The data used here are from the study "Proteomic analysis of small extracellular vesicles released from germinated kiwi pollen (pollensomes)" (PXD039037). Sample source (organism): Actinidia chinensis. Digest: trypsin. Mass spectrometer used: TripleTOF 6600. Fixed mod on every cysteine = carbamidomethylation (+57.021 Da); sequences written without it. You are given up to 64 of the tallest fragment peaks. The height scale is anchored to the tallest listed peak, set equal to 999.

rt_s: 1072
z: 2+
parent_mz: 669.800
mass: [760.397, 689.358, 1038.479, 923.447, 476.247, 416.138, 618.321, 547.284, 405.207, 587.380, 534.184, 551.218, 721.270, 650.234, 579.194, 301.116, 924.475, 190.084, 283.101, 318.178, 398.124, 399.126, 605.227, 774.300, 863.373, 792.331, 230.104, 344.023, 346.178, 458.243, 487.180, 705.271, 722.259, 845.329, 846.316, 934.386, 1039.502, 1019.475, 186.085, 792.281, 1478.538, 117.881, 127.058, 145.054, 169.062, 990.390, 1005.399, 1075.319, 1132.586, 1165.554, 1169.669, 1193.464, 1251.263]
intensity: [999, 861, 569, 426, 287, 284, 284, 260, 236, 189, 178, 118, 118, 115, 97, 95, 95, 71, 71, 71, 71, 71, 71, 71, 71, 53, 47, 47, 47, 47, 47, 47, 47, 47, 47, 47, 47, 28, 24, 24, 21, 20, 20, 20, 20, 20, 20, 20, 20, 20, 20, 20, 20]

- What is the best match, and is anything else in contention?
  {"DGQDYAAAAASGGGK": "99%"}

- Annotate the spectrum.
  y4 (318.18); y5 (405.21); y6 (476.25); y7 (547.28); y8 (618.32); y9 (689.36); y10 (760.40); y11 (923.45); y12 (1038.48); b3 (301.12); b4 (416.14); b5 (579.19); b6 (650.23); b7 (721.27); b8 (792.33); b10 (934.39); y6-H2O (458.24); b3-H2O (283.10); b4-H2O (398.12); b8-H2O (774.30); b9-H2O (845.33); b9-NH3 (846.32)

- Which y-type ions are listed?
  y4, y5, y6, y7, y8, y9, y10, y11 and y12.

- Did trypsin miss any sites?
  Zero missed sites.

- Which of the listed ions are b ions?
  b3, b4, b5, b6, b7, b8 and b10.